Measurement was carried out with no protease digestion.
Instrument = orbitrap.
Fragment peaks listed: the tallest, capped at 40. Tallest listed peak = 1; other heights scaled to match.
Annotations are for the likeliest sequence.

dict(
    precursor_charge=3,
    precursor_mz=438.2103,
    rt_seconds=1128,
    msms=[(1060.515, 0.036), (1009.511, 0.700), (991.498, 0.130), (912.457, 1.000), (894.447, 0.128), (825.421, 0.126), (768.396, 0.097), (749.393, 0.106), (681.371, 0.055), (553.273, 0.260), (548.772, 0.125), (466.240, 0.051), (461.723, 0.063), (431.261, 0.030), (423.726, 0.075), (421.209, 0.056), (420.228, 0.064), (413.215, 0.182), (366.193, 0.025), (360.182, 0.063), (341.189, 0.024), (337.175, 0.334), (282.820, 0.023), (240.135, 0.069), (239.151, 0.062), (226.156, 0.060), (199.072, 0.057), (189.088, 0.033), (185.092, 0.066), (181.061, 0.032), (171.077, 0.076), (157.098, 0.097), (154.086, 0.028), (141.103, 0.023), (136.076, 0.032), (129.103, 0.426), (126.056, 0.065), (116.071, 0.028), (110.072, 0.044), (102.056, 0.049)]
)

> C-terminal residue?
It is tyrosine (Y).

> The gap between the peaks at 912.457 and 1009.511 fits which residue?
Delta = 97.054; match: proline (P) (residue mass 97.053).

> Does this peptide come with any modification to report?
No, there is none to report.

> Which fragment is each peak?
| m/z | ion |
|---|---|
| 466.24 | y3 |
| 553.27 | y4 |
| 681.37 | y5 |
| 341.19 | y5^2 |
| 768.40 | y6 |
| 825.42 | y7 |
| 413.22 | y7^2 |
| 912.46 | y8 |
| 1009.51 | y9 |
| 337.18 | y9^3 |
| 548.77 | y10^2 |
| 894.45 | y8-18 |
| 991.50 | y9-18 |
| 199.07 | b2-18 |
| 102.06 | a1 |
| 189.09 | a2 |
| 157.10 | internal-SP-28 |
| 185.09 | internal-SP |
| 136.08 | immonium Y |

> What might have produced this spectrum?
ESSPSGSKSQRY (prob. 99%)